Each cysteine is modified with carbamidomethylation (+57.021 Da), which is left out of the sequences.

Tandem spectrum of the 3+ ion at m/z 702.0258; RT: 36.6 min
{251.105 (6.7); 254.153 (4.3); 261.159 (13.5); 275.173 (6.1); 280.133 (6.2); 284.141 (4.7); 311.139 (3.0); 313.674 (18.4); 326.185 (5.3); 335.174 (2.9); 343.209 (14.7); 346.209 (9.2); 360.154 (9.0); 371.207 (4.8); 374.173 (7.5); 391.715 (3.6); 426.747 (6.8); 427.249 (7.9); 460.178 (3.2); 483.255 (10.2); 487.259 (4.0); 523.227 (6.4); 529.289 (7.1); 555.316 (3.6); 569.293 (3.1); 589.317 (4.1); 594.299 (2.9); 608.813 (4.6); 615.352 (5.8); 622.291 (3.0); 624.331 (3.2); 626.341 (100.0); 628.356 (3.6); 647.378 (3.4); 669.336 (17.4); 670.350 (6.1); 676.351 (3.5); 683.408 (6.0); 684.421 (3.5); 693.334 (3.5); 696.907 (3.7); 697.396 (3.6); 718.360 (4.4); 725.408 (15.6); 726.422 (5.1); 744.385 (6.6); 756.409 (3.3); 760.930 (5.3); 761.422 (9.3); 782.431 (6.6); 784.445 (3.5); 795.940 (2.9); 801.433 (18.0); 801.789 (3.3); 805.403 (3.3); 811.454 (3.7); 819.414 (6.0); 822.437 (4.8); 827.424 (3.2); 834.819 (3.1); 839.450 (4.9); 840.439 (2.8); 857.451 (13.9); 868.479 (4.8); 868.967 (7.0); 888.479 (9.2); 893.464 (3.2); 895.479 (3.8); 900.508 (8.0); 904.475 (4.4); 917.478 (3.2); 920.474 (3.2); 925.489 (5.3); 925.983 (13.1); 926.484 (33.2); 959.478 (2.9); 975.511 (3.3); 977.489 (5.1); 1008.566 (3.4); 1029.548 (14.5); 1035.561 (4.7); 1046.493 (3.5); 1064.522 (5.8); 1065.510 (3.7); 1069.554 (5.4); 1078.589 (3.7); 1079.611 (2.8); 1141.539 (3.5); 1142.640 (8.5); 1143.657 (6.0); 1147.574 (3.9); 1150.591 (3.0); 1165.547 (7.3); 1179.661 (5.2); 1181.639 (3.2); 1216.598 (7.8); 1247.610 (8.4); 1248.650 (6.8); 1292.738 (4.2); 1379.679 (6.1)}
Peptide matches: {"NKQPFELPDFYVPWPAR": "99%"}
Formula: C102H142N24O25
Matched intensity: 34%
Bonds covered: 7 of 16
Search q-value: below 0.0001
Precursor neutral mass: 2103.056 Da
Fragment assignments:
313.674: y5++
326.185: y3-NH3
343.209: y3
360.154: PDF internal
371.207: b3
374.173: PFE internal
487.259: PFEL internal
529.289: y4
608.813: b10++
622.291: PDFYV internal
626.341: y5
725.408: y6
839.450: b7-H2O
857.451: b7
888.479: y7
1216.598: b10
1247.610: y10
1379.679: b11
Looks chimeric with: FLIEVWNQVVR/2 at m/z 701.90, with b2 261.159, y6 801.433, y7 900.508, y8 1029.548, y9 1142.640

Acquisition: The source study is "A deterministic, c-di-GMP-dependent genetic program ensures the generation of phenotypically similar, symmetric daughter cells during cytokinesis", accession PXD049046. Material from Myxococcus xanthus was analysed. Conditions of this sample: material: cells; treatment: biotin 100 µM and cephalexin 35 µg/ml; time: 4 h; medium: 1% CTT liquid medium; extract: streptavidin enrichment of biotinylated proteins, on-bead tryptic digest. The digestion used trypsin. Spectra from Orbitrap Exploris 480, fragmentation method HCD.